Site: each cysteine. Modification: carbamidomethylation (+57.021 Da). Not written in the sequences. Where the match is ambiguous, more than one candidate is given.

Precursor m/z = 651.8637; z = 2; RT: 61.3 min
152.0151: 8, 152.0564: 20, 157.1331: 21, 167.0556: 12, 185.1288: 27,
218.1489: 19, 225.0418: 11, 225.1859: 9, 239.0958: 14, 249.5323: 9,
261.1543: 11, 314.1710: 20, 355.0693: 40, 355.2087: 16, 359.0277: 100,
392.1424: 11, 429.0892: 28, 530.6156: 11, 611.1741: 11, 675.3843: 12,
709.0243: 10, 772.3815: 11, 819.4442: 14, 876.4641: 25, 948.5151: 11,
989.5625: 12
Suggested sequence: ALELGHVDIHAK (prob. 0.99)
Modifications: none | Theoretical neutral mass: 1301.7092 Da | Error: +2.8 ppm | Share of listed intensity explained: 34% | Bond coverage: 6 of 11 | Taxon: Aquifex aeolicus | Residues the ladder does not order: A1-L2, H6-I9, A11-K12
Peak labels: 185.1288: b2 | 876.4641: y8 | 157.1331: a2 | 314.1710: b3 | 218.1489: y2 | 355.2087: y3 | 819.4442: y7 | 989.5625: y9 | 948.5151: b9

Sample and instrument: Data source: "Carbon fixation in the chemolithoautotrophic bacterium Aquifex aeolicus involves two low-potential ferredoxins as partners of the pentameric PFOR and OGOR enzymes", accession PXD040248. This one is from Aquifex aeolicus. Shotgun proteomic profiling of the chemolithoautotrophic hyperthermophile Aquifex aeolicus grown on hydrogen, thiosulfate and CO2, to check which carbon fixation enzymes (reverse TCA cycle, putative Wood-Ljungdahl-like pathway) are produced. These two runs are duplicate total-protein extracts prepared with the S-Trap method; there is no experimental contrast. Sample conditions: strain: VF5; material: cells; medium: SME mineral medium with thiosulfate under H2/CO2; time: late exponential phase; extract: total protein extract (5% SDS), S-Trap digestion. The digest was prepared with trypsin. Instrument: Q Exactive (fragmentation by HCD).